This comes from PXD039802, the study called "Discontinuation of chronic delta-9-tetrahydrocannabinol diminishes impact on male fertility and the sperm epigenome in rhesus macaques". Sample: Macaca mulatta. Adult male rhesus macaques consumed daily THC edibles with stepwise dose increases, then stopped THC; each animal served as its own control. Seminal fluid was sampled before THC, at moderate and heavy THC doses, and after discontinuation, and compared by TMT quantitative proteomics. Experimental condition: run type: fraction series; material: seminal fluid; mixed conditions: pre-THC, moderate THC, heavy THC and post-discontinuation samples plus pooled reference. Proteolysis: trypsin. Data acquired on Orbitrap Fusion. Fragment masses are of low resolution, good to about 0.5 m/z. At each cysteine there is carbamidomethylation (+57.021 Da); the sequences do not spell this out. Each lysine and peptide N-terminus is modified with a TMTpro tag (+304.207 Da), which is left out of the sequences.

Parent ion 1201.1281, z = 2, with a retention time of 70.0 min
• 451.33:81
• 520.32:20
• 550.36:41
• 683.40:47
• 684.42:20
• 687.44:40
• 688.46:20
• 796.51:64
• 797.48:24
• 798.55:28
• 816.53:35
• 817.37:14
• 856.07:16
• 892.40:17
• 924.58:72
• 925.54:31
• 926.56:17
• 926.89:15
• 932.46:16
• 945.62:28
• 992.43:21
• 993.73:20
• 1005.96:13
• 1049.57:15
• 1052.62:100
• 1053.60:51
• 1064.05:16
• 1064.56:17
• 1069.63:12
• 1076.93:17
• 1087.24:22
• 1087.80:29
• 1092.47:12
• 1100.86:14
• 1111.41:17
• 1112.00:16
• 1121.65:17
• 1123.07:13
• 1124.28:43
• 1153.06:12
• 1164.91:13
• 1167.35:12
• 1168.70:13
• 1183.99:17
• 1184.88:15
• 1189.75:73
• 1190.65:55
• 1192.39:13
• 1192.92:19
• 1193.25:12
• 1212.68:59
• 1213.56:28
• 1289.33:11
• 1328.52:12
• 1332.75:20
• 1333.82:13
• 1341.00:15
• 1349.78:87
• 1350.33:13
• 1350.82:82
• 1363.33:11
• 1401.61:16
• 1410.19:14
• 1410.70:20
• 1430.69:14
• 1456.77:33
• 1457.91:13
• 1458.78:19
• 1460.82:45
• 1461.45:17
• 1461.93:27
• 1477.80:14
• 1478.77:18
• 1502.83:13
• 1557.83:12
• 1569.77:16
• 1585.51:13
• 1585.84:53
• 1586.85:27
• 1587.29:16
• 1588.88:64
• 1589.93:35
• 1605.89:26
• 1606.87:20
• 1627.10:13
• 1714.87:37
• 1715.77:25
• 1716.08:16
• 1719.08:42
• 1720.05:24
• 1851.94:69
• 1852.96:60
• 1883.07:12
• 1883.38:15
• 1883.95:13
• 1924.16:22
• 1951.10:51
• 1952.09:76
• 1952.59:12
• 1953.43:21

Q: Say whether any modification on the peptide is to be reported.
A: No modification to report.

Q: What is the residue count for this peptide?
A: Residues: 14.

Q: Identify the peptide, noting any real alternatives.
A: SQYLQQCPFEEHVK, very high

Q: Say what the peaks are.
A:
1052.62	b6+
1349.78	y8+
451.33	y1+
1189.75	y7+
924.58	b5+
1851.94	b12+
1588.88	y10-NH3+
796.51	b4+
1852.96	b12+ isotope
1212.68	b7+
1190.65	y7+ isotope
1585.84	b10+
1951.10	b13+
1053.60	b6+ isotope
683.40	b3+
1460.82	y9-NH3+
1719.08	y11+
550.36	y2+
687.44	y3+
1714.87	b11+
1589.93	y10-NH3+ isotope
816.53	y4+
1456.77	b9+
925.54	b5+ isotope
798.55	y4-H2O+
945.62	y5+
1213.56	b7+ isotope
1586.85	b10+ isotope
1605.89	y10+
1715.77	b11+ isotope
797.48	b4+ isotope
1720.05	y11+ isotope
520.32	b2+
1332.75	y8-NH3+
688.46	y3+ isotope
1606.87	y10+ isotope
684.42	b3+ isotope
1477.80	y9+
817.37	y4+ isotope
1192.39	parent-H2O++
1333.82	y8-NH3+ isotope
1457.91	b9+ isotope
1557.83	a10+

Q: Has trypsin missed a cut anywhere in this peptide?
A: It has none.

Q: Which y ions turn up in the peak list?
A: y1, y2, y3, y4, y5, y7, y8, y9, y10 and y11.